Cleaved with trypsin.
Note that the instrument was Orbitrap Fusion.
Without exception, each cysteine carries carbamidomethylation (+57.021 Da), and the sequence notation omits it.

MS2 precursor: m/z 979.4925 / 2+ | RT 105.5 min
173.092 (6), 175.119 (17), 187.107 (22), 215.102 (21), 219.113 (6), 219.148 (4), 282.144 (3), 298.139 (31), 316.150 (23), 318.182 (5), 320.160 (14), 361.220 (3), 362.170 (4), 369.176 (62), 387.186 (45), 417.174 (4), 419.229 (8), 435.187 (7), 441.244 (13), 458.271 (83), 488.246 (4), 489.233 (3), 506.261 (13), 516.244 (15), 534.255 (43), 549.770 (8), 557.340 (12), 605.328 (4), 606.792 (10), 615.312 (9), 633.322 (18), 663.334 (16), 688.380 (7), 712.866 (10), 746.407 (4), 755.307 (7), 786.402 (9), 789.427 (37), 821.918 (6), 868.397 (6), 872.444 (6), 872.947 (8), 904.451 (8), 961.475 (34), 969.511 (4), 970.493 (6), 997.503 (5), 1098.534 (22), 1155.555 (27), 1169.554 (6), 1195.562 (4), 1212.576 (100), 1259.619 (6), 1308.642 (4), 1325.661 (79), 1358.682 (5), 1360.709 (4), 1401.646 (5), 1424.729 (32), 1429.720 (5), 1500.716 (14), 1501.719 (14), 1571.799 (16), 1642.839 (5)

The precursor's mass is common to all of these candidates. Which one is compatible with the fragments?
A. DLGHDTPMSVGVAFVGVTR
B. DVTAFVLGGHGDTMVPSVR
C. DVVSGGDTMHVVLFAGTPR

B (DVTAFVLGGHGDTMVPSVR). Matched b and y fragment ions: 1 for A, 32 for B and 3 for C.

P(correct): 99%
Annotated peaks:
175.119 → y1
361.220 → y3
458.271 → y4
557.340 → y5
688.380 → y6
789.427 → y7
904.451 → y8
961.475 → y9
1098.534 → y10
549.770 → y10++
1155.555 → y11
1212.576 → y12
606.792 → y12++
1325.661 → y13
663.334 → y13++
1424.729 → y14
712.866 → y14++
1571.799 → y15
786.402 → y15++
1642.839 → y16
821.918 → y16++
872.444 → y17++
215.102 → b2
316.150 → b3
387.186 → b4
534.255 → b5
633.322 → b6
746.407 → b7
997.503 → b10
1169.554 → b12
1401.646 → b14
1500.716 → b15
441.244 → y4-NH3
1308.642 → y13-NH3
298.139 → b3-H2O
369.176 → b4-H2O
516.244 → b5-H2O
615.312 → b6-H2O
187.107 → a2
506.261 → a5
605.328 → a6
969.511 → a10
970.493 → precursor-H2O++
173.092 → internal TA
219.113 → internal AF
318.182 → internal AFV
320.160 → internal TAF
419.229 → internal VTAF
872.947 → y17++ M+1
1501.719 → b15 M+1